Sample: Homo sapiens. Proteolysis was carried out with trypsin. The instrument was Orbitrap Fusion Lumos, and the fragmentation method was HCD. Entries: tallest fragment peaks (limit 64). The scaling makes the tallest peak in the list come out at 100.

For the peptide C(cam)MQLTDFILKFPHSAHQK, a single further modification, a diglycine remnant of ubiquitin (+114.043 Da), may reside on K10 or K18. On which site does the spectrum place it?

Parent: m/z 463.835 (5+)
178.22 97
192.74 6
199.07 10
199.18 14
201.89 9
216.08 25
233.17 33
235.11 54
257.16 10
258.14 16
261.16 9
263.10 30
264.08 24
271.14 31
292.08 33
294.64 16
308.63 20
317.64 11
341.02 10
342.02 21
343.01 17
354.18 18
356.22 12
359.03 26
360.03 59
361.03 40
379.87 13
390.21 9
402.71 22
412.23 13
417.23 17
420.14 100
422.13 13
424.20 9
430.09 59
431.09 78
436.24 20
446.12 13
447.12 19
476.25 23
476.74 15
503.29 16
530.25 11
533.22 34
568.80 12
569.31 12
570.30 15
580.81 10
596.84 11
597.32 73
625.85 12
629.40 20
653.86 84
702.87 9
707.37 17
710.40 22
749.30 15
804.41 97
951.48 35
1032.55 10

It is K10, and not K18, that fits y8 2+ at 476.25, y7 at 804.41 and y8 at 951.48. Site: K10. Peptide: C(cam)MQLTDFILK(gg)FPHSAHQK.

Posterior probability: 99%
Fragment ions: 233.17 is FI-CO internal, 235.11 is DF-CO internal, 257.16 is y2-H2O, 258.14 is y2-NH3, 261.16 is FI internal, 263.10 is DF internal, 264.08 is a2, 292.08 is b2, 354.18 is y6 2+, 390.21 is K(gg)F internal, 402.71 is y7 2+, 412.23 is y3, 420.14 is b3, 424.20 is SAHQ internal, 436.24 is y10 3+, 476.25 is y8 2+, 530.25 is PHSAH internal, 533.22 is b4, 570.30 is y5, 597.32 is y9 2+, 653.86 is y10 2+, 707.37 is y6, 710.40 is y11 2+, 749.30 is b6, 804.41 is y7, 951.48 is y8